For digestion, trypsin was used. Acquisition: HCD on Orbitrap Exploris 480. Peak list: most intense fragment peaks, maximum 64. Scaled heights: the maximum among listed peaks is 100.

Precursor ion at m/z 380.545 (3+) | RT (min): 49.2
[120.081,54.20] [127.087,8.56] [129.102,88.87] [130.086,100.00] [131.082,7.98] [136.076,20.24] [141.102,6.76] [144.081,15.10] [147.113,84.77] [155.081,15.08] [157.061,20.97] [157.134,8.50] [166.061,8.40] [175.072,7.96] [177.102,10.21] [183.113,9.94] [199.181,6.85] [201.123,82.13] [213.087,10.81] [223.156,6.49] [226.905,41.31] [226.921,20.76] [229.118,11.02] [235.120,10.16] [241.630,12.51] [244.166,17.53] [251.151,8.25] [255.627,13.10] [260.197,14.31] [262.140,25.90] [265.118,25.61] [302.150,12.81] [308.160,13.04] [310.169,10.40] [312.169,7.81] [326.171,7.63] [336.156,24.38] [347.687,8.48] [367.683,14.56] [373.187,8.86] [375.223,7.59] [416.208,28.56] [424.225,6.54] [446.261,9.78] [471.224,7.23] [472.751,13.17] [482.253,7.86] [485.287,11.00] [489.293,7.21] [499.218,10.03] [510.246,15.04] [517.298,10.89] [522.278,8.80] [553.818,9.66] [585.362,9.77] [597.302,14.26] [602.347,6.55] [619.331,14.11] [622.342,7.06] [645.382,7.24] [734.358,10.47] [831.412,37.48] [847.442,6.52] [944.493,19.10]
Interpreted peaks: immonium F = 120.081 | a2 = 127.087 | y1-H2O = 129.102 | y1-NH3 = 130.086 | y1 = 147.113 | b2 = 155.081 | b5++ = 255.627 | y2 = 262.140 | b3 = 302.150 | b6++ = 312.169 | b7++ = 347.687 | b4 = 373.187 | y3 = 375.223 | y4 = 446.261 | a5 = 482.253 | b5 = 510.246 | y5 = 517.298
Best candidate: PGFAHLAALDK (confidence 99%)
Modifications: none
Chemical formula: C53H82N14O14
Theoretical neutral mass: 1138.6135 Da
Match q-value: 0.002
Residues the ladder does not order: P1-G2